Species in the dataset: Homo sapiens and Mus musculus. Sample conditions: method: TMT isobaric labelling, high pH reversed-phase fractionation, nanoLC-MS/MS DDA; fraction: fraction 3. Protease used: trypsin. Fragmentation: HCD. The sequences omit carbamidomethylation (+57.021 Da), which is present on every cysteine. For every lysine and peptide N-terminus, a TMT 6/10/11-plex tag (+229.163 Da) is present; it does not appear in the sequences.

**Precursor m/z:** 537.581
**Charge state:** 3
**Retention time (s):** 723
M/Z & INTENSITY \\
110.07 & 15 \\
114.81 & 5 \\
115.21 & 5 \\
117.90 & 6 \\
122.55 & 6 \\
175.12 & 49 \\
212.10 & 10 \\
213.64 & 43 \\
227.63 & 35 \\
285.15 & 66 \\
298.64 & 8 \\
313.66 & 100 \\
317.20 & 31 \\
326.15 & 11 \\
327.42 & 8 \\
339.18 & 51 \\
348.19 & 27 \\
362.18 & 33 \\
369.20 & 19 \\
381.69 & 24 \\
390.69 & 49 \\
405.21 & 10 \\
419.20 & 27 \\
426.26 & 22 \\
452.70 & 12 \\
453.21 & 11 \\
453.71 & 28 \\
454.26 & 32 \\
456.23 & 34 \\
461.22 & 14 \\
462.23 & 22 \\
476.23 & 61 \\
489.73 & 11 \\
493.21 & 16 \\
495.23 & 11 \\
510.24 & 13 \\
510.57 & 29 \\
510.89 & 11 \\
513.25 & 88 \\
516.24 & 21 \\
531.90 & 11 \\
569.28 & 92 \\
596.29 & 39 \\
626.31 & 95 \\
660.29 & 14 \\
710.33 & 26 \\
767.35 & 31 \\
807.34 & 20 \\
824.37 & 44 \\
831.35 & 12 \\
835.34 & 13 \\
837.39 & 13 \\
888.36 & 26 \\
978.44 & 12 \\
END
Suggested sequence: SHDGPGGNM(ox)GSGHR
Posterior probability: 99%
Other possibilities: -
Matched intensity: 76%
Bonds covered: 12 of 13
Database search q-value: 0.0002
Protein match: Serine/threonine-protein phosphatase 1 regulatory subunit 10 (Ppp1r10, Q80W00)
Precursor neutral mass: 1609.721 Da
Matched peaks:
- b4++, 313.66
- b4, 626.31
- b3, 569.28
- y5, 513.25
- b3++, 285.15
- b8++, 476.23
- y1, 175.12
- b6++, 390.69
- y9-CH4SO, 824.37
- y6-CH4SO, 596.29
- b2++, 227.63
- y4, 456.23
- b5++, 362.18
- b2, 454.26
- y8-CH4SO, 767.35
- b1, 317.20
- b7++, 419.20
- y7-CH4SO, 710.33
- y9, 888.36
- b6-H2O++, 381.69
- a2, 426.26
- p-CH4SO+++, 516.24
- y3, 369.20
- y10++, 493.21
- imm. H, 110.07
- y10-CH4SO++, 461.22
- y6, 660.29
- y11-CH4SO, 978.44
- y8, 831.35
- p-NH3+++, 531.90
- int GPG, 212.10